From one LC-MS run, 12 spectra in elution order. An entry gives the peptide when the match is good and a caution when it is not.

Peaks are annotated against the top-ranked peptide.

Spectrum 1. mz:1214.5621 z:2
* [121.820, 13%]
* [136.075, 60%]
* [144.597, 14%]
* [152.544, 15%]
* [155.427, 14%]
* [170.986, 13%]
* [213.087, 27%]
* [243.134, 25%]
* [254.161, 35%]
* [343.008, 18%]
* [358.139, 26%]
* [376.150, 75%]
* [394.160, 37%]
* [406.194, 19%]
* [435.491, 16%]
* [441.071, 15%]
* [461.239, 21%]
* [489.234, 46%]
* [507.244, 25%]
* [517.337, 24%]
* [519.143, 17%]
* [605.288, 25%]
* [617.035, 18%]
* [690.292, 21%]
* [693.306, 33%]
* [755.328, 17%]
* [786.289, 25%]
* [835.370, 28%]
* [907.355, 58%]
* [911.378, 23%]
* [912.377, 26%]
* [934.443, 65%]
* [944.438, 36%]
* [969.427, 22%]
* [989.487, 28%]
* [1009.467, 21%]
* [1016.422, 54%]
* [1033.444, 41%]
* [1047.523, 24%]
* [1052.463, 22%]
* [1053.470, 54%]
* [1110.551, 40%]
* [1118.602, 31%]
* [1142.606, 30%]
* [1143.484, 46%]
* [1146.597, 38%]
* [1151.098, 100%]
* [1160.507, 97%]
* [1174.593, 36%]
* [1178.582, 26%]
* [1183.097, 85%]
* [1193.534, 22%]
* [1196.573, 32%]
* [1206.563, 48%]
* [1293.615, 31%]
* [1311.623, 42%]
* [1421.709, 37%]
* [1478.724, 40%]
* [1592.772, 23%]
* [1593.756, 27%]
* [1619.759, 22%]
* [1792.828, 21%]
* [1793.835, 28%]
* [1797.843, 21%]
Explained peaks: 136.075 (immonium Y) | 213.087 (b2-H2O) | 376.150 (b3-H2O) | 394.160 (b3) | 406.194 (int(YLE)) | 461.239 (y4) | 489.234 (b4-H2O) | 507.244 (b4) | 605.288 (y6) | 969.427 (y9) | 1009.467 (y19-NH3++) | 1178.582 (y11-H2O) | 1196.573 (y11) | 1293.615 (y12) | 1421.709 (y13) | 1478.724 (y14) | 1592.772 (y15) | 1792.828 (y17) | 1793.835 (y17 isotope)
Peptide candidates:
  ETYLEAENGKD(-h2o)KVSNYSGNAEK | 0.75

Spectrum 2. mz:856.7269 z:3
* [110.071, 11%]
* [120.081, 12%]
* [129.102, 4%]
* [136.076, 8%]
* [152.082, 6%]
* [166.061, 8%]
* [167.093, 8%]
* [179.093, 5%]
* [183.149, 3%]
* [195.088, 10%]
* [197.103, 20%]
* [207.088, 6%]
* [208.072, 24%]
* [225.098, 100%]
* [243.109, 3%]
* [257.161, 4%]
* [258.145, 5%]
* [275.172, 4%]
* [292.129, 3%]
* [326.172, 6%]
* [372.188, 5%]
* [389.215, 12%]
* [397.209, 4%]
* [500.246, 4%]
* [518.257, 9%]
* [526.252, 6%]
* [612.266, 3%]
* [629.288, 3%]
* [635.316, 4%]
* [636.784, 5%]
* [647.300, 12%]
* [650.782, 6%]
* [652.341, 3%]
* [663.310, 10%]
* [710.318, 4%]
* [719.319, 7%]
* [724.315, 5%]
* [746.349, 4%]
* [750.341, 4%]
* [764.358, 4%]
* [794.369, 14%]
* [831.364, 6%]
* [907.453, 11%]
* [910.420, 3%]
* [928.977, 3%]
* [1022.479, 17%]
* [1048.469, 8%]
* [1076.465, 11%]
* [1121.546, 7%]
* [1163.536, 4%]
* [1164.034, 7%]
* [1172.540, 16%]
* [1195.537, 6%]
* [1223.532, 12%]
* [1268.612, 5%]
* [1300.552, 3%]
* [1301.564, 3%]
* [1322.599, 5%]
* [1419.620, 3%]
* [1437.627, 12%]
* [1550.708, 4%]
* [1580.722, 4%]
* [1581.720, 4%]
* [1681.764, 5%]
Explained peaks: 110.071 (immonium H) | 120.081 (immonium F) | 129.102 (y1-H2O) | 197.103 (a2) | 207.088 (b2-H2O) | 225.098 (b2) | 243.109 (int(NQ)) | 257.161 (y2-H2O) | 258.145 (y2-NH3) | 275.172 (y2) | 326.172 (int(PLD)) | 372.188 (y3-NH3) | 389.215 (y3) | 397.209 (int(PLDA)) | 500.246 (y4-H2O) | 518.257 (y4) | 526.252 (int(PLDAE)) | 629.288 (y5-H2O) | 647.300 (y5) | 650.782 (b13++) | 663.310 (int(PLDAEH)) | 724.315 (b14++) | 750.341 (b7) | 794.369 (y6) | 831.364 (b16++) | 907.453 (y7) | 1022.479 (y8) | 1121.546 (y9) | 1163.536 (y21-H2O++) | 1164.034 (y21-NH3++) | 1172.540 (y21++) | 1268.612 (y10) | 1300.552 (b13) | 1301.564 (b13 isotope) | 1580.722 (y14) | 1581.720 (y14 isotope) | 1681.764 (y15)
Peptide candidates:
  SHPLDAEHTSN(-nh3)GAFVDLFEENQK | 0.70

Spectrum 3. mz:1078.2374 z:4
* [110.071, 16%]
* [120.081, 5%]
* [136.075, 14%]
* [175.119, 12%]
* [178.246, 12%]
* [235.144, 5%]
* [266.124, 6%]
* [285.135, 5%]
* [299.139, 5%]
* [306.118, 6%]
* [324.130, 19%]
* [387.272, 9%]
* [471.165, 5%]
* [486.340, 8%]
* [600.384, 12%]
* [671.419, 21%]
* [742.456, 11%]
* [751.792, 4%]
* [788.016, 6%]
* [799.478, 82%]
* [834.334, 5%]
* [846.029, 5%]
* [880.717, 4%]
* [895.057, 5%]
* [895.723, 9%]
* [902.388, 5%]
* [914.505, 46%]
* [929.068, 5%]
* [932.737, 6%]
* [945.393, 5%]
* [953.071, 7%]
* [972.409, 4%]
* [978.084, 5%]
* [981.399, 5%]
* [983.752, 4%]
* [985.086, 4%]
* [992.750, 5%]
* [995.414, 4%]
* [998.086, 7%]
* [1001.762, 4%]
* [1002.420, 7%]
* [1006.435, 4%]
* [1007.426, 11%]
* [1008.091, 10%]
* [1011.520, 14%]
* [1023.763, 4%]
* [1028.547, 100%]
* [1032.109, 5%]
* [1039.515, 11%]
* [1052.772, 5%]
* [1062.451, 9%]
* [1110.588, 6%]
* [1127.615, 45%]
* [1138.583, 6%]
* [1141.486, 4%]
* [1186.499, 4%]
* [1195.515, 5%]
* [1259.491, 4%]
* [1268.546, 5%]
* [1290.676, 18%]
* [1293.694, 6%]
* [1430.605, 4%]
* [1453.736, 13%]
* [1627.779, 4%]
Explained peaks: nothing assigned
Peptide candidates: unidentified

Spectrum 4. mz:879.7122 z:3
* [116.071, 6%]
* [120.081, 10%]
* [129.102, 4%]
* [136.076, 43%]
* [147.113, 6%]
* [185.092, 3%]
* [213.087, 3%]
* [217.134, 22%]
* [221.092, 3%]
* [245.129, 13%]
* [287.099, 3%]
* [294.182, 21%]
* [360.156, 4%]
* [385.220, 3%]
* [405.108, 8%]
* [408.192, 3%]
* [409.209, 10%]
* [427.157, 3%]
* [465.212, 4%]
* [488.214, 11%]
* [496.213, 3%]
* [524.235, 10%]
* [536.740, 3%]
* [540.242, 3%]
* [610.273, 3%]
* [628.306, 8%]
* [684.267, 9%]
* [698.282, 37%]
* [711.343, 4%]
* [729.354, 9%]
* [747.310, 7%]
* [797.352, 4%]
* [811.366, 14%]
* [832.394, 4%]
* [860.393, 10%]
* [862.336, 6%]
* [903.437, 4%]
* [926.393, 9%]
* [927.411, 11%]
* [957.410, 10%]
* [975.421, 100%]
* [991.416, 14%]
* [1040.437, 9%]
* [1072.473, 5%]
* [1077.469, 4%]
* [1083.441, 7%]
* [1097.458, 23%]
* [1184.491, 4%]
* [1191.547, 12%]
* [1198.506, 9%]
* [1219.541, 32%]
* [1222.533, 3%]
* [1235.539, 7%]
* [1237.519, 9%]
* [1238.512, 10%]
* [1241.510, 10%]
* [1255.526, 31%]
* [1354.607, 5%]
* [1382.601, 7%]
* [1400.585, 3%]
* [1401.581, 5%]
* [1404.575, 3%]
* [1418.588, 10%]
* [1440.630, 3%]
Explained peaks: 120.081 (immonium F) | 129.102 (y1-H2O) | 136.076 (immonium Y) | 147.113 (y1) | 185.092 (int(DP-CO)) | 213.087 (int(DP)) | 217.134 (int(PF-CO)) | 221.092 (int(YG)) | 245.129 (int(PF)) | 287.099 (int(GND)) | 294.182 (y2) | 360.156 (int(DPF)) | 385.220 (b3) | 405.108 (int(C(pam)DD)) | 408.192 (int(PFY)) | 409.209 (y3) | 465.212 (int(PFYG)) | 488.214 (b8++) | 524.235 (y4) | 536.740 (b9++) | 610.273 (b10++) | 628.306 (b5) | 698.282 (y5) | 711.343 (b6-H2O) | 729.354 (b6) | 811.366 (y6) | 832.394 (a7) | 860.393 (b7) | 926.393 (y7) | 957.410 (b8-H2O) | 975.421 (b8) | 1040.437 (y8) | 1072.473 (b9) | 1097.458 (y9) | 1191.547 (a10) | 1198.506 (y10) | 1219.541 (b10) | 1237.519 (y11-H2O) | 1238.512 (y11-H2O isotope) | 1255.526 (y11) | 1354.607 (a11) | 1382.601 (b11) | 1400.585 (y12-H2O) | 1401.581 (y12-H2O isotope) | 1418.588 (y12)
Peptide candidates:
  IDRNETMDPFYGTGNDIC(pam)DDFK | 0.90
Mods: propionamide on C18; Chemical formula: C112H165N29O41S2; Calculated mass: 2636.1159 Da; Precursor mass error: -0.4 ppm

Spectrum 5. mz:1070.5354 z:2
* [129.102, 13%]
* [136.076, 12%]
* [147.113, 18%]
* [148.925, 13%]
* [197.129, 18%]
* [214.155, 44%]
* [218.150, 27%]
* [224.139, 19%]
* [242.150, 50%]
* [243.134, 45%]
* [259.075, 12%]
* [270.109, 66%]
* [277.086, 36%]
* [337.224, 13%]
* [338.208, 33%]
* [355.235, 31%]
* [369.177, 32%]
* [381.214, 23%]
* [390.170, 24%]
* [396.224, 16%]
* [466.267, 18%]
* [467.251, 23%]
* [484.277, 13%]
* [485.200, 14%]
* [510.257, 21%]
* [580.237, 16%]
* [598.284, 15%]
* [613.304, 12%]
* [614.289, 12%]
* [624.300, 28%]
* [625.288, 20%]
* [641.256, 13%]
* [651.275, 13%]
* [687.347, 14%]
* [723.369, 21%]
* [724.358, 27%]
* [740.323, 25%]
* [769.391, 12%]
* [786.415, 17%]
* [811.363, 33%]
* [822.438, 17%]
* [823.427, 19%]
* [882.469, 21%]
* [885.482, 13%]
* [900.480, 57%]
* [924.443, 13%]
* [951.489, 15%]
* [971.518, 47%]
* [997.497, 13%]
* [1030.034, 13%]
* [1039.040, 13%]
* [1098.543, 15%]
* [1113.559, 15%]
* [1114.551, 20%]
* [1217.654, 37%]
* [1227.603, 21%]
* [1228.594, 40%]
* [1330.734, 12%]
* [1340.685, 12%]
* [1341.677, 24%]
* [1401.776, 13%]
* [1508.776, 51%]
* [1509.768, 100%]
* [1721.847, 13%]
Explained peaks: 129.102 (y1-H2O) | 136.076 (immonium Y) | 147.113 (y1) | 214.155 (a2) | 218.150 (y2) | 224.139 (b2-H2O) | 242.150 (b2) | 243.134 (int(IE)) | 259.075 (int(EM(ox)-H2O)) | 277.086 (int(EM(ox))) | 337.224 (b3-H2O) | 338.208 (b3-NH3) | 355.235 (b3) | 381.214 (y3) | 390.170 (int(IEM(ox))) | 396.224 (int(PALN)) | 466.267 (b4-H2O) | 467.251 (b4-NH3) | 484.277 (b4) | 510.257 (y4) | 613.304 (b5-H2O) | 614.289 (b5-NH3) | 624.300 (y5) | 723.369 (y6) | 822.438 (y7) | 951.489 (y8) | 997.497 (y17-H2O++) | 1114.551 (y9) | 1228.594 (y10) | 1341.677 (y11) | 1509.768 (y13) | 1721.847 (y15-CH4SO)
Peptide candidates:
  QLIEM(ox)PALNYQ(deam)VVNEYAK | 0.55
  QLIEM(ox)PALN(deam)YQVVNEYAK | 0.25
  QLIEM(ox)PALNYQVVN(deam)EYAK | 0.15
These differ only in where the modification sits.

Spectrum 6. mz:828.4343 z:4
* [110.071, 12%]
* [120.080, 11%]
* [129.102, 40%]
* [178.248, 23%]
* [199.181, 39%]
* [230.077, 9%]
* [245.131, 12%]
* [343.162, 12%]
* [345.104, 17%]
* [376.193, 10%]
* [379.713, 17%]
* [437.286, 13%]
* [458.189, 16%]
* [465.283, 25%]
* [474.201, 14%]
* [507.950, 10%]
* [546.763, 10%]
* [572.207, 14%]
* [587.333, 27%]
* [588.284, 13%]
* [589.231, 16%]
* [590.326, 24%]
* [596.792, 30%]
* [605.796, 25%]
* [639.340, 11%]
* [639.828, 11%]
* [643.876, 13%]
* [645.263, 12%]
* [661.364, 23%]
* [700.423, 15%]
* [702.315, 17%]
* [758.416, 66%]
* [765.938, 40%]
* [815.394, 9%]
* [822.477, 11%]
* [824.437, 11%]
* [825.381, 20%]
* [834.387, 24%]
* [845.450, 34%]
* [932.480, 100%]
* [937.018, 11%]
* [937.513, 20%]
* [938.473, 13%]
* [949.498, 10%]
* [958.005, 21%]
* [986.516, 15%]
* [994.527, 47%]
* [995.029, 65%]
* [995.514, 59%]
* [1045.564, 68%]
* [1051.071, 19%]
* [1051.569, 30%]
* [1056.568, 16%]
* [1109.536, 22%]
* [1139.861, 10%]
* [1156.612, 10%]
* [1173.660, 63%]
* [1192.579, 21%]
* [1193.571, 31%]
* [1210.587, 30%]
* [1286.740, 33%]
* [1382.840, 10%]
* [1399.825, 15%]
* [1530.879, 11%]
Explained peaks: 110.071 (immonium H) | 120.080 (immonium F) | 199.181 (a2) | 230.077 (int(DN)) | 245.131 (int(IM)) | 343.162 (int(LDN)) | 345.104 (int(DND)) | 376.193 (y3) | 379.713 (y7++) | 437.286 (a4) | 458.189 (int(LDND)) | 465.283 (b4) | 474.201 (int(PNFN(deam))) | 546.763 (b10-NH3++) | 587.333 (y11++) | 590.326 (y5) | 596.792 (b11-H2O++) | 605.796 (b11++) | 643.876 (y12++) | 645.263 (int(PNFN(deam)GN)) | 661.364 (y6) | 700.423 (y13++) | 758.416 (y7) | 765.938 (y14++) | 822.477 (y15++) | 825.381 (b15-H2O++) | 834.387 (b15++) | 845.450 (y8) | 932.480 (y9) | 937.018 (y17++) | 937.513 (y17++ isotope) | 938.473 (b8) | 994.527 (y18++) | 995.029 (y18++ isotope) | 1045.564 (y10) | 1051.071 (y19++) | 1051.569 (y19++ isotope) | 1109.536 (b10) | 1173.660 (y11) | 1192.579 (b11-H2O) | 1193.571 (b11-NH3) | 1210.587 (b11) | 1286.740 (y12) | 1399.825 (y13) | 1530.879 (y14)
Peptide candidates:
  IITHPNFN(deam)GNTLDNDIMLIKLSSPATLNSR | 0.55
  IITHPN(deam)FNGNTLDNDIMLIKLSSPATLNSR | 0.40
These differ only in where the modification sits.
Species: Sus scrofa

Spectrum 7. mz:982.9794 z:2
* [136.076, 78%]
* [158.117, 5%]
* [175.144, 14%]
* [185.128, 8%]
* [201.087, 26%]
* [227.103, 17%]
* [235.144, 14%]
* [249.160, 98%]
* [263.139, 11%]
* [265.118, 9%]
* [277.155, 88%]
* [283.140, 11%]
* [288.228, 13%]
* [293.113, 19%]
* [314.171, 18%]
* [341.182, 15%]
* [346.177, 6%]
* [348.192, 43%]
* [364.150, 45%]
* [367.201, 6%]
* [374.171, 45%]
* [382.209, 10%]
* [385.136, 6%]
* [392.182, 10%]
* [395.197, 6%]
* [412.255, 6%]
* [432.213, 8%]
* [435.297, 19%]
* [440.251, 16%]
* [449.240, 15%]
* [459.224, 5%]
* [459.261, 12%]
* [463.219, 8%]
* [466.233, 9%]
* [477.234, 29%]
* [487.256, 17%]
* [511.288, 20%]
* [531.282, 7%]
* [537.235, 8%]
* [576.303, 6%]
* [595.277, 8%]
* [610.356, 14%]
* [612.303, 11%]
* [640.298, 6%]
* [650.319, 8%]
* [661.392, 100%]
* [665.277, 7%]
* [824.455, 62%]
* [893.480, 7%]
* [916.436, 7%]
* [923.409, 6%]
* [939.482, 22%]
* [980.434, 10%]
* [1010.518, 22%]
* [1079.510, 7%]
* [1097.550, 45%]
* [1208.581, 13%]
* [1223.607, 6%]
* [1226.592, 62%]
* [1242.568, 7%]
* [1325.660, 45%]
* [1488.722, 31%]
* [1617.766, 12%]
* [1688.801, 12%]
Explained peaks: nothing assigned
Peptide candidates: unidentified

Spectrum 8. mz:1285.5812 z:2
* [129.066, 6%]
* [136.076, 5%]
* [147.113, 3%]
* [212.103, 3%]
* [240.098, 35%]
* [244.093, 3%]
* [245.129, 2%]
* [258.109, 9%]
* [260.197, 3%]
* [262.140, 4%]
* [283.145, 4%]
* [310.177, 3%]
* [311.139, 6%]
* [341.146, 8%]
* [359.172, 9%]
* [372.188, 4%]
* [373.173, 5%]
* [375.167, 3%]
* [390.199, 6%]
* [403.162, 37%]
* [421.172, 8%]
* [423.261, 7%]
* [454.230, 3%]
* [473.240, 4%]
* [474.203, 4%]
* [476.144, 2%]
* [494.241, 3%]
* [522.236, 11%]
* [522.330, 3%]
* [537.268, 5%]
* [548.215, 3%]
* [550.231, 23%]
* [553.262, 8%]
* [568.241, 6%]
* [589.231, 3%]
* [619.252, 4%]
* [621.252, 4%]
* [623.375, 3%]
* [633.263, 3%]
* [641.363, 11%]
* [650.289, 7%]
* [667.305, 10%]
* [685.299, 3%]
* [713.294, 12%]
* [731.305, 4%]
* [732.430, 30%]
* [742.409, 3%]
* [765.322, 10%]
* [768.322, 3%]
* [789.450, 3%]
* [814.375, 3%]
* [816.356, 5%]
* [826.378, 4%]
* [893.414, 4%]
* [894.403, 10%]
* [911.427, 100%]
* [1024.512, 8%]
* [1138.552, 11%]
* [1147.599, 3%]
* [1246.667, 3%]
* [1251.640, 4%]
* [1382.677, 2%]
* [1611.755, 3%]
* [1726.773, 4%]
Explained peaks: 136.076 (immonium Y) | 147.113 (y1) | 240.098 (b2-H2O) | 244.093 (int(QD)) | 245.129 (int(PF)) | 258.109 (b2) | 262.140 (y2) | 283.145 (int(YF-CO)) | 311.139 (int(YF)) | 359.172 (int(MIN)) | 372.188 (y3-H2O) | 373.173 (y3-NH3) | 390.199 (y3) | 403.162 (b3-H2O) | 421.172 (b3) | 474.203 (int(YFY)) | 476.144 (int(DNDM)) | 522.236 (int(PFNY)) | 550.231 (b4-H2O) | 553.262 (y4) | 568.241 (b4) | 650.289 (int(PFNYQ)) | 667.305 (y5) | 713.294 (b5-H2O) | 731.305 (b5) | 765.322 (int(PFNYQD)) | 814.375 (y6) | 826.378 (b6-H2O) | 893.414 (y7-H2O) | 894.403 (y7-NH3) | 911.427 (y7) | 1024.512 (y8) | 1138.552 (y9) | 1251.640 (y10) | 1382.677 (y11) | 1611.755 (y13) | 1726.773 (y14)
Peptide candidates:
  (ac)-SQYFYIDNDMINIPFNYQDK | 0.90
Mods: acetylation on the N-terminus; Chemical formula: C118H164N26O37S; Calculated mass: 2569.1471 Da; Precursor mass error: +0.3 ppm

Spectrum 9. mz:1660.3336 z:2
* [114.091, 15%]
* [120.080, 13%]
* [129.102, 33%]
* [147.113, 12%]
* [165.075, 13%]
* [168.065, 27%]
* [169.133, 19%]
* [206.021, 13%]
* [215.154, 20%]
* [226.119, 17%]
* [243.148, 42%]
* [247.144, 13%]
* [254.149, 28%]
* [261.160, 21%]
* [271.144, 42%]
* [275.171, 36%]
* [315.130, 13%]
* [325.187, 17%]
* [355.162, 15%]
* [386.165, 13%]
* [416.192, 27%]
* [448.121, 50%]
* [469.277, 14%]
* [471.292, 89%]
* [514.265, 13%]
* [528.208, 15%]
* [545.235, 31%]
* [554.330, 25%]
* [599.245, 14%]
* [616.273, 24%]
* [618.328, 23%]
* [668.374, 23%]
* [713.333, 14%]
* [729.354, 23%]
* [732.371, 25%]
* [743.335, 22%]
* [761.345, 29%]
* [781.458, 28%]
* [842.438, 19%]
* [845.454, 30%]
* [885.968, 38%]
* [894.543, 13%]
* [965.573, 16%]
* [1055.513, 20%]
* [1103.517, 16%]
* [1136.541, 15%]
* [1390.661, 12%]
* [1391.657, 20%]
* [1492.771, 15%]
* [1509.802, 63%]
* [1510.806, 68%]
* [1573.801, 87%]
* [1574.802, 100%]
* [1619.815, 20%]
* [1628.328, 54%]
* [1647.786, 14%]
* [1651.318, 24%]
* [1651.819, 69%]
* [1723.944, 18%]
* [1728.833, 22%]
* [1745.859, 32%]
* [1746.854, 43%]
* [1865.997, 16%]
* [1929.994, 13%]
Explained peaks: 120.080 (immonium F) | 129.102 (y1-H2O) | 147.113 (y1) | 247.144 (b2) | 254.149 (int(VPG)) | 275.171 (y3) | 315.130 (int(NEA)) | 325.187 (int(AVPG)) | 386.165 (int(NDGV)) | 416.192 (int(PGFN)) | 471.292 (y5) | 545.235 (int(PGFNE)) | 554.330 (y6-CH4SO) | 616.273 (int(PGFNEA)) | 618.328 (y6) | 668.374 (y7-CH4SO) | 732.371 (y7) | 781.458 (y8-CH4SO) | 845.454 (y8) | 894.543 (y9-CH4SO) | 965.573 (y10-CH4SO) | 1391.657 (b12) | 1509.802 (y15-CH4SO) | 1510.806 (y15-CH4SO isotope) | 1573.801 (y15) | 1574.802 (y15 isotope) | 1628.328 (precursor-CH4SO++) | 1647.786 (b15) | 1651.318 (precursor-H2O++) | 1651.819 (precursor-NH3++) | 1728.833 (b16-H2O) | 1746.854 (b16)
Peptide candidates:
  VFDK(carb)NDGVTMQIGQAVPGFNEALLNM(ox)PVGAK | 0.25

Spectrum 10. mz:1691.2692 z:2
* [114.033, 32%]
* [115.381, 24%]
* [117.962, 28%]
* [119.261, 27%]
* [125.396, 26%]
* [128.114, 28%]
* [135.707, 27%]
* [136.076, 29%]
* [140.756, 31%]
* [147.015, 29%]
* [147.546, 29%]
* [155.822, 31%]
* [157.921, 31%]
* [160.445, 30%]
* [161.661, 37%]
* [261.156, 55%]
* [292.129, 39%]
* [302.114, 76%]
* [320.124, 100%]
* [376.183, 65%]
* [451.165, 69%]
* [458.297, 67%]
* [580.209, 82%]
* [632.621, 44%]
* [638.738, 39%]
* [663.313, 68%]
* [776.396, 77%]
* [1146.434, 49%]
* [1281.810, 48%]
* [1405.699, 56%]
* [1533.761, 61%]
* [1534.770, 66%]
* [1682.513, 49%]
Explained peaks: 136.076 (immonium Y) | 261.156 (y2) | 292.129 (a2) | 302.114 (b2-H2O) | 320.124 (b2) | 376.183 (y3) | 451.165 (b3) | 580.209 (b4) | 663.313 (y6) | 776.396 (y7) | 1405.699 (y13) | 1533.761 (y15) | 1534.770 (y15 isotope)
Peptide candidates:
  (ac)-NYMEYTWDGSTLTMLGAGSKDEILGMVDNK | 0.40

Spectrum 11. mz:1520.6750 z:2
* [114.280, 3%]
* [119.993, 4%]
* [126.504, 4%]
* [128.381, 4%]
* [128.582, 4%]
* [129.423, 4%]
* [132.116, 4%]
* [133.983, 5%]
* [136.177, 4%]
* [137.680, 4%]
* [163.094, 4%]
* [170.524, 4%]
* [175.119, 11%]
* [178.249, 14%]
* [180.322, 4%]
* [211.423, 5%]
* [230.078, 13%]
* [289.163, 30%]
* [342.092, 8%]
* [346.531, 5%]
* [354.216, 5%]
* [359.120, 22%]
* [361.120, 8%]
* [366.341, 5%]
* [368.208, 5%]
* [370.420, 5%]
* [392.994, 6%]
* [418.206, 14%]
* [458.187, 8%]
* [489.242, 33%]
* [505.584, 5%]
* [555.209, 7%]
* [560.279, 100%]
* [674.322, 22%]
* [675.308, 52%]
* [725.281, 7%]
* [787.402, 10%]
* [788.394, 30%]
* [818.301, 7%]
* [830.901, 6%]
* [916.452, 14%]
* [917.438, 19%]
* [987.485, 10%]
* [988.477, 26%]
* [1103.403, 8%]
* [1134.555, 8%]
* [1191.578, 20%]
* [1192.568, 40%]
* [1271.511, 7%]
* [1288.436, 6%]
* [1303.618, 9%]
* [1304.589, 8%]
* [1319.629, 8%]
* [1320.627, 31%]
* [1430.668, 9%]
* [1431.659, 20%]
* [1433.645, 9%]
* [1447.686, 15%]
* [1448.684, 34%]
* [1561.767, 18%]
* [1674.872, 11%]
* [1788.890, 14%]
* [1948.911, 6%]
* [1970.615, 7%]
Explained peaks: 175.119 (y1) | 230.078 (b2) | 289.163 (y2) | 342.092 (b3-NH3) | 359.120 (b3) | 361.120 (int(NDM)) | 418.206 (y3) | 458.187 (b4) | 489.242 (y4) | 555.209 (b5-NH3) | 560.279 (y5) | 674.322 (y6) | 787.402 (y7) | 818.301 (b7) | 916.452 (y8) | 987.485 (y9) | 1103.403 (b10-H2O) | 1134.555 (y10) | 1191.578 (y11) | 1320.627 (y12) | 1430.668 (y13-H2O) | 1431.659 (y13-NH3) | 1448.684 (y13) | 1561.767 (y14) | 1788.890 (y16)
Peptide candidates:
  DNEVNDMMATMNLIQQ(deam)GFAEINAAENR | 0.65
  DNEVNDMMATMNLIQQGFAEIN(deam)AAENR | 0.20
  DNEVNDMMATMNLIQ(deam)QGFAEINAAENR | 0.10
These differ only in where the modification sits.
Species: Prevotella intermedia

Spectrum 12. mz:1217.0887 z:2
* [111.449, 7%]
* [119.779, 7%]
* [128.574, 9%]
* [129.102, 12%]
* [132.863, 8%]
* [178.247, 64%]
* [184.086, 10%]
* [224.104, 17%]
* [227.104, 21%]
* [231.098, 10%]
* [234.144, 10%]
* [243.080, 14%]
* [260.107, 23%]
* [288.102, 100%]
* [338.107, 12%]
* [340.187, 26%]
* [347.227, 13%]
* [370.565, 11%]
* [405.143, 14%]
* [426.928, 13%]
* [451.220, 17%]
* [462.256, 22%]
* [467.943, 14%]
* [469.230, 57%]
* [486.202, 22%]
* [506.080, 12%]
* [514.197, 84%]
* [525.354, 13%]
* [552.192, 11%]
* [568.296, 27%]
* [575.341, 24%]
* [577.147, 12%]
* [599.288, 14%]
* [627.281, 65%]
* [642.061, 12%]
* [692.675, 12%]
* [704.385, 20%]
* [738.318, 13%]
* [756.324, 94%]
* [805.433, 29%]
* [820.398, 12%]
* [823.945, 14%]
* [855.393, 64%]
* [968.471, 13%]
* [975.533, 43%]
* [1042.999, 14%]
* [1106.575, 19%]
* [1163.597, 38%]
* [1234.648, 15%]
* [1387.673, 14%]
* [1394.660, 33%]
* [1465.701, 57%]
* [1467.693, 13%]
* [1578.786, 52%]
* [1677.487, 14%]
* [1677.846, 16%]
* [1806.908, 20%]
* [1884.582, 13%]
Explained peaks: 129.102 (y1-H2O) | 224.104 (b2-CH4SO) | 227.104 (int(PE)) | 231.098 (int(TE)) | 234.144 (y2) | 260.107 (a2) | 288.102 (b2) | 340.187 (int(PEL)) | 347.227 (y3) | 462.256 (y4) | 469.230 (int(PELE)) | 486.202 (a4) | 514.197 (b4) | 568.296 (int(PELEV)) | 575.341 (y5) | 599.288 (a5) | 627.281 (b5) | 704.385 (y6) | 738.318 (b6-H2O) | 756.324 (b6) | 805.433 (y7) | 855.393 (b7) | 968.471 (b8) | 975.533 (y9) | 1106.575 (y10) | 1163.597 (y11) | 1234.648 (y12) | 1394.660 (y13) | 1465.701 (y14) | 1578.786 (y15) | 1677.846 (y16) | 1806.908 (y17)
Peptide candidates:
  (+26)-M(ox)NPELEVLAC(cam)AGMGLTELDLSK | 0.90
Mods: an acetaldehyde adduct on the N-terminus, oxidation on M1 and carbamidomethylation on C10; Calculated mass: 2432.1637 Da; Precursor mass error: -0.4 ppm

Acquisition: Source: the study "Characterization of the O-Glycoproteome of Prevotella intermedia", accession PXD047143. The analysed material came from Prevotella intermedia ATCC 25611 = DSM 20706. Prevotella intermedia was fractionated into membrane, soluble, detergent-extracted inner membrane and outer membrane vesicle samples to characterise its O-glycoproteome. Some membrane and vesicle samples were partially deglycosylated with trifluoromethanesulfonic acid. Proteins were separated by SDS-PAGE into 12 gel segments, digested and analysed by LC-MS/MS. Experimental condition: strain: ATCC 25611. The proteins had been digested by trypsin. What were the spectra measured on? Orbitrap Fusion Lumos.